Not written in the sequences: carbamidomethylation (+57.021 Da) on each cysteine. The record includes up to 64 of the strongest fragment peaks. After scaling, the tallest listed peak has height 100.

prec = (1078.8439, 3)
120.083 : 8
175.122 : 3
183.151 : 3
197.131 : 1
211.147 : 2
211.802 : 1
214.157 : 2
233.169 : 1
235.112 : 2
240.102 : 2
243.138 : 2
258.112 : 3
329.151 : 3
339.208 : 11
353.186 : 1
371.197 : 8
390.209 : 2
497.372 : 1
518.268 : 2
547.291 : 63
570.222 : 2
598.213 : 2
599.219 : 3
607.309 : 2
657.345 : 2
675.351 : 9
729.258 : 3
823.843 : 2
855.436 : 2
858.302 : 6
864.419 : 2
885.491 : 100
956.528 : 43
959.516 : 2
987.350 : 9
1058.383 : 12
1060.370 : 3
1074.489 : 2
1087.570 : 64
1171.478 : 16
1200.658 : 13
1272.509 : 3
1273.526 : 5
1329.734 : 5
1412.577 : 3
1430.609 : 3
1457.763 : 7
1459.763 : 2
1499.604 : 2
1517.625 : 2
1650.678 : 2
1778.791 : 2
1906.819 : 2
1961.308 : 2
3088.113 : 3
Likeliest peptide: SDEEHMEEAITSASFLEQIMAPLQPSTSR (confidence 99%)
Modifications: none; Backbone bonds with an ion: 18 of 28; Protein: Endosomal transmembrane epsin interactor 1 (ENTREP1, Q15884); Residues the ladder does not order: S1-H5, S12-A13, F15-L16, P22-L23, P25-S28
Annotation: imm. F = 120.083, y1 = 175.122, internal-PL-CO = 183.151, internal-PL = 211.147, internal-SF = 235.112, internal-EQ-H2O = 240.102, internal-LE = 243.138, internal-EQ = 258.112, internal-PLQ = 339.208, internal-LEQ-H2O = 353.186, internal-LEQ = 371.197, internal-FLE = 390.209, internal-FLEQ = 518.268, y5 = 547.291, a5 = 570.222, b5 = 598.213, y6-H2O = 657.345, y6 = 675.351, b6 = 729.258, b15-H2O^2+ = 823.843, b7 = 858.302, y8 = 885.491, y9 = 956.528, b8 = 987.350, b9 = 1058.383, b19^2+ = 1074.489, y10 = 1087.570, b10 = 1171.478, y11 = 1200.658, b11 = 1272.509, b13-H2O = 1412.577, b13 = 1430.609, y13 = 1457.763, b14-H2O = 1499.604, b14 = 1517.625, b17 = 1906.819

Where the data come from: The sample was prepared from Homo sapiens. For digestion, trypsin was used. Fragmented using HCD.